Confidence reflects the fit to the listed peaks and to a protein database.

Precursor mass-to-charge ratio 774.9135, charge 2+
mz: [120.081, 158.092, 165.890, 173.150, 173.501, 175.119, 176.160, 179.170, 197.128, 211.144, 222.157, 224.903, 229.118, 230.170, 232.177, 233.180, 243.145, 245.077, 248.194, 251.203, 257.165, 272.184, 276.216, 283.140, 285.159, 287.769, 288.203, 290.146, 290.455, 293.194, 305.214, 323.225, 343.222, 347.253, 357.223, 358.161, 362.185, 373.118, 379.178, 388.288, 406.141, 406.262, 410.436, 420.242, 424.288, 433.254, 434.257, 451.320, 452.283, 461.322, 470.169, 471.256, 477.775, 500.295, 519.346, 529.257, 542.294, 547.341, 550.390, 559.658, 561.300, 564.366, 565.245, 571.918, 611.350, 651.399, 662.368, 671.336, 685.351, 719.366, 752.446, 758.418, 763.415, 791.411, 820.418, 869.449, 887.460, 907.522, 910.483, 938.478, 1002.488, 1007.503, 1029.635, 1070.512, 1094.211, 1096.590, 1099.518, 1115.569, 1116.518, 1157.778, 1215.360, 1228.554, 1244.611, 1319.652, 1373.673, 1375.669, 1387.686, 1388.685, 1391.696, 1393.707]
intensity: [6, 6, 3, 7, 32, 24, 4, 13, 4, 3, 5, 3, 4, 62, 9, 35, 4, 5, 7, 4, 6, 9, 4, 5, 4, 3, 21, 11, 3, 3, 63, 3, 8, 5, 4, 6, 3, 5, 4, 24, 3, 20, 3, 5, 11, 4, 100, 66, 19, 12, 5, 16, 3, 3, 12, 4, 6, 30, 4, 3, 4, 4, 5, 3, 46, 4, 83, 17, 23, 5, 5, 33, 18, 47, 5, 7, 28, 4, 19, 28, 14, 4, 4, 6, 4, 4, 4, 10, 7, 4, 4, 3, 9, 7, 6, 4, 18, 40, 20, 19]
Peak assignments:
* 451.320 = y1
* 611.350 = y2
* 758.418 = y3
* 887.460 = y4
* 1002.488 = y5
* 1115.569 = y6
* 434.257 = b1
* 547.341 = b2
* 662.368 = b3
* 791.411 = b4
* 938.478 = b5
* 869.449 = y4-H2O
* 406.262 = a1
* 519.346 = a2
* 763.415 = a4
* 910.483 = a5
* 358.161 = IDE internal
* 120.081 = imm F
* 305.214 = tag ion
Suggested sequence: [TMTpro]-EIDEFC[Carbamidomethyl]K[TMTpro] (99%)
Monoisotopic mass: 1547.8151 Da
Matched intensity: 47%
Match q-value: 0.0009

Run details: The sample is from Rattus norvegicus. Experimental condition: material: whole brain. Digestion enzyme: trypsin. Fragment spectra were generated by HCD and measured on Orbitrap Fusion.